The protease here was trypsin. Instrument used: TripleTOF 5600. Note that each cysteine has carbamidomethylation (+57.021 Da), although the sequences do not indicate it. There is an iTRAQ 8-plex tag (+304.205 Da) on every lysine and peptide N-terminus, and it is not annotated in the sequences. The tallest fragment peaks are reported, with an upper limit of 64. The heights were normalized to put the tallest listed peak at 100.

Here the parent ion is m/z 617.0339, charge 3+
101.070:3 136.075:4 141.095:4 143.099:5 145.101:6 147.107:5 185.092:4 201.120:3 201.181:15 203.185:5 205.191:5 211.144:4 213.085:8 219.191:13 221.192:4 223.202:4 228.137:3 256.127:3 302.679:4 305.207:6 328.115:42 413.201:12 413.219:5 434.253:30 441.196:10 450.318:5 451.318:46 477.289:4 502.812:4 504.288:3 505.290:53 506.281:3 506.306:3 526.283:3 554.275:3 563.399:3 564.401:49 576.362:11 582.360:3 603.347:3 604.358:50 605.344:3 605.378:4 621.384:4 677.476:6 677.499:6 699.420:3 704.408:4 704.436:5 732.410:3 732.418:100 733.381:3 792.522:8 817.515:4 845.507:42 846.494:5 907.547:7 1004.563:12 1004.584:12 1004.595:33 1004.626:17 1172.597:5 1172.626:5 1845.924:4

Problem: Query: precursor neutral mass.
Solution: Computed: 1848.080 Da. Method: (m/z − 1.00728) × 3.

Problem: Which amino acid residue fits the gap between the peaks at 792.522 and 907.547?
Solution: The separation is 115.025, consistent with aspartate (D) at residue mass 115.027.

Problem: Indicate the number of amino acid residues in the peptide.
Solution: 11 residues long.

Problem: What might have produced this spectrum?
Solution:
1. EAVQIPDDILK, near certain, 99%

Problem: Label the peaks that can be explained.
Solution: imm Q 101.070 | internal PD-CO 185.092 | internal IP 211.144 | internal PD 213.085 | internal PDD 328.115 | b1 434.253 | internal IPDD 441.196 | y1 451.318 | a2 477.289 | b2 505.290 | y2 564.401 | a3 576.362 | b3 604.358 | y3 677.476 | y10-H2O²⁺ 699.420 | b4 732.418 | y4 792.522 | b5 845.507 | y5 907.547 | y6 1004.595 | b8 1172.597

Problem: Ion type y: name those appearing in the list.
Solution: y1, y2, y3, y4, y5 and y6.

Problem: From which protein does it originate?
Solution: MI domain-containing protein (Ahy_A01g001384, A0A445EN38), residues 91 to 101 (not unique: other genes encoding it, 1).

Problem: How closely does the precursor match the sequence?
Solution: Computed m/z 617.0345, giving -1.0 ppm error.

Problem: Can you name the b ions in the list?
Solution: b1, b2, b3, b4, b5 and b8.